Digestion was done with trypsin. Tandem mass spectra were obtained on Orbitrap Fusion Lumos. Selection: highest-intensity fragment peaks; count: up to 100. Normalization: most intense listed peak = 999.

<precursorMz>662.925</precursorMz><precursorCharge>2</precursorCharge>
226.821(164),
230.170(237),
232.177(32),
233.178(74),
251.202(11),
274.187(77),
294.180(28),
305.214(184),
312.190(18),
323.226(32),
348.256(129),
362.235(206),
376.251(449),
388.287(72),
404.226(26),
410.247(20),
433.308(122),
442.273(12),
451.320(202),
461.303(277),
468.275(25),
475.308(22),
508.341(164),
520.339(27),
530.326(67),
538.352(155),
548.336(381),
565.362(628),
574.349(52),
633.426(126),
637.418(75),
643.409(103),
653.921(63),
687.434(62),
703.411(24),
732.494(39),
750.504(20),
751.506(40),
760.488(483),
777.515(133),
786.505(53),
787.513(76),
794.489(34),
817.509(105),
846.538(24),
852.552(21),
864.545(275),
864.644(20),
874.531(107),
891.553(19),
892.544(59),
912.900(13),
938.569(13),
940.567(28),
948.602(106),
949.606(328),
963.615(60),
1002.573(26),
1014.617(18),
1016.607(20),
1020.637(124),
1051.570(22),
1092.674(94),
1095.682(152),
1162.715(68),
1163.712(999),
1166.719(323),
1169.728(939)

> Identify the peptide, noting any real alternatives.
[TMTpro]-GVSIVGGK[TMTpro]
ID confidence: 0.99
Alternatives: none

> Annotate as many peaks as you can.
451.320 [y1], 508.341 [y2], 565.362 [y3], 777.515 [y5], 864.545 [y6], 963.615 [y7], 362.235 [b1], 461.303 [b2], 548.336 [b3], 760.488 [b5], 817.509 [b6], 874.531 [b7], 846.538 [y6-18], 530.326 [b3-18], 643.409 [b4-18], 433.308 [a2], 520.339 [a3], 732.494 [a5], 653.921 [prec-18^2], 305.214 [tag ion]
Probably co-isolated: [TMTpro]-APTLVSK[TMTpro], charge 2, m/z 662.43; its peaks: 538.352 [y2], 574.349 [b3], 637.418 [y3], 687.434 [b4], 750.504 [y4], 786.505 [b5], 948.602 [y6]